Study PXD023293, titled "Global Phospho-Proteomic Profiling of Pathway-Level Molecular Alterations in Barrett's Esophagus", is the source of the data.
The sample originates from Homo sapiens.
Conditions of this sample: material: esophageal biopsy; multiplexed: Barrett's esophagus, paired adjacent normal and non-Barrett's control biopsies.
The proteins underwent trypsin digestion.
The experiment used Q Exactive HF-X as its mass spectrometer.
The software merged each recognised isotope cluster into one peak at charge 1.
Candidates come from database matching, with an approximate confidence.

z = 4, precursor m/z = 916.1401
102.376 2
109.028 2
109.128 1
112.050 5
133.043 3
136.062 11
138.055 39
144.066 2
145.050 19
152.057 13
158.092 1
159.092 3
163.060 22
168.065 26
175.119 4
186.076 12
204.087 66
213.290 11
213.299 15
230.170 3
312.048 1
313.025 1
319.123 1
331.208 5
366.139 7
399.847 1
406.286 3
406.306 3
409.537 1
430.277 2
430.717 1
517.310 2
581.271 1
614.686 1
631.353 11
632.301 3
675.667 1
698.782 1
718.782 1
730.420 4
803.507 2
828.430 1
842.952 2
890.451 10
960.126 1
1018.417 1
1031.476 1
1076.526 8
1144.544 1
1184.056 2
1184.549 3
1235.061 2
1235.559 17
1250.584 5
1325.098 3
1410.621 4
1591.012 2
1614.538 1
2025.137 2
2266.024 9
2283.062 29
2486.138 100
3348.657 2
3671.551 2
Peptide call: [TMT6plex]-QC[Carbamidomethyl]N[Glycan:HexNAc2Hex6]QTSVC[Carbamidomethyl]WC[Carbamidomethyl]VNSVGVR [good, 90%]
Molecular formula: C142[13C]4H238N31[15N]O70S3; Monoisotopic mass: 3660.5314 Da; Mass error: -0.0 ppm; Matched intensity: 65%; Cleavages seen: 9 of 16; Organism: Homo sapiens; Measured neutral mass: 3660.531 Da; Residues whose order the peaks leave open: Q1-N3, Q4-C8, G15-V16
Matched peaks: 2486.138: Y1 | 204.087: ox HexNAc | 138.055: ox HexNAc fragment | 2283.062: Y0 | 168.065: ox HexNAc-2H2O | 186.076: ox HexNAc-H2O | 631.353: y6 | 890.451: y8 | 1076.526: y9 | 366.139: ox HexHexNAc | 331.208: y3 | 175.119: y1 | 730.420: y7 | 159.092: imm. W | 133.043: imm. C(cam) | 632.301: b3 | 230.170: cleaved tag | 430.277: y4 | 144.066: ox HexNAc fragment | 517.310: y5 | 158.092: y1-NH3